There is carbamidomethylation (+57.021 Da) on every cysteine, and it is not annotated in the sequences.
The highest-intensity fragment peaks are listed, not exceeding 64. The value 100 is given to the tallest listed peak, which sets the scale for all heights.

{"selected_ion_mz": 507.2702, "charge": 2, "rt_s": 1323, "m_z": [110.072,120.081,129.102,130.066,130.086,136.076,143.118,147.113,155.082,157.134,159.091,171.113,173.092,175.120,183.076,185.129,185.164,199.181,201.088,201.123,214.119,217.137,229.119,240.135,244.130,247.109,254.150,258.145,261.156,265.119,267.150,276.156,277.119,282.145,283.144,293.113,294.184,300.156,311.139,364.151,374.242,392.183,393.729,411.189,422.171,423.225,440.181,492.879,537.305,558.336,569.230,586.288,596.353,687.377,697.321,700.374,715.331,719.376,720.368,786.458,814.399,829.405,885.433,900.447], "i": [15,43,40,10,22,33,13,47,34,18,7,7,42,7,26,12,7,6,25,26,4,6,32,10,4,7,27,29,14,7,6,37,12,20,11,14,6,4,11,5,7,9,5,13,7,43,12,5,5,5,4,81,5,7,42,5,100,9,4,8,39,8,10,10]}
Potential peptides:
- LAEYYINK	98%
PTMs: none; Formula: C48H72N10O14; Monoisotopic mass: 1012.5229 Da; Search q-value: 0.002; Precursor neutral mass: 1012.526 Da
Labelled peaks:
147.11: y1
129.10: y1-H2O
136.08: imm(Y)
130.09: y1-NH3
157.13: a2
261.16: y2
185.13: b2
900.45: y7
829.41: y6
374.24: y3
537.31: y4
700.37: y5
244.13: y2-NH3

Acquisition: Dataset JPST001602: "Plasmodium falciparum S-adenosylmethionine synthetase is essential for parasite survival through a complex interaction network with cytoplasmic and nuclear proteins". Experimental condition: organism: Plasmodium falciparum; strain: NF54; extract: streptavidin pull-down of biotinylated proteins; method: nanoLC-MS/MS Orbitrap Exploris 480 DDA positive mode. The proteins had been digested by trypsin. Fragmentation was done with HCD.